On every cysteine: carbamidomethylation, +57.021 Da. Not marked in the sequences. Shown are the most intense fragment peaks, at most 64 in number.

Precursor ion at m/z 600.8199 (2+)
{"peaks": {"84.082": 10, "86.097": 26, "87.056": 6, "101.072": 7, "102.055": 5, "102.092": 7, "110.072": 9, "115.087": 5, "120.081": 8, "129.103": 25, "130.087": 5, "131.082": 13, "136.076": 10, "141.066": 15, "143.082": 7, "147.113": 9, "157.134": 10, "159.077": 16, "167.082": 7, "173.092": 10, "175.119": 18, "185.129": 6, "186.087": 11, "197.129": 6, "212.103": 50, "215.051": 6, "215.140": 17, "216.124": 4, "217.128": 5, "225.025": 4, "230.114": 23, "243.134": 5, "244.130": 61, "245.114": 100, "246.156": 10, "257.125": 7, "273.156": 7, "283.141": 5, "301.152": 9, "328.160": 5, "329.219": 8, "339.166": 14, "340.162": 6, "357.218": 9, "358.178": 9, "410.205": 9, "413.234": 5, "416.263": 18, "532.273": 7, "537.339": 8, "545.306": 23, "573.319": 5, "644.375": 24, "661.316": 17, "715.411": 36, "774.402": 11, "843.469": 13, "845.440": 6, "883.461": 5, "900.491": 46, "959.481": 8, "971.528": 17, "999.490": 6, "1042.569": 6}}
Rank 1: GTAAGQAVEGIAR
P(correct): 0.99
Alternative assignments: none close
Mods: none
Monoisotopic mass: 1199.6258 Da
Precursor mass error: -0.5 ppm
Explained intensity: 59%
Cleavage: one end was not made by the enzyme
Ion assignments: 175.12 [y1] | 246.16 [y2] | 416.26 [y4] | 545.31 [y5] | 644.38 [y6] | 715.41 [y7] | 843.47 [y8] | 900.49 [y9] | 971.53 [y10] | 1042.57 [y11] | 159.08 [b2] | 230.11 [b3] | 301.15 [b4] | 413.23 [y8-H2O++] | 883.46 [y9-NH3] | 141.07 [b2-H2O] | 212.10 [b3-H2O] | 283.14 [b4-H2O] | 340.16 [b5-H2O] | 131.08 [a2] | 273.16 [a4] | 115.09 [internal AA-CO] | 143.08 [internal AA] | 157.13 [internal IA-CO] | 173.09 [internal TA] | 185.13 [internal IA] | 186.09 [internal GQ] | 244.13 [internal TAA] | 257.13 [internal AGQ] | 328.16 [internal AAGQ] | 86.10 [imm(L/I)] | 101.07 [imm(Q)] | 102.06 [imm(E)]

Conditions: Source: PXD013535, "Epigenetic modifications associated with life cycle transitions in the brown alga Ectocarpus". Sample: Ectocarpus siliculosus. Conditions of this sample: strain: Ec32; material: histones from isolated nuclei; extract: acid-extracted histones, SDS-PAGE gel band, protease digest. Protein digestion was performed with trypsin. Peptides were fragmented with HCD and the spectra were recorded on Q Exactive HF-X.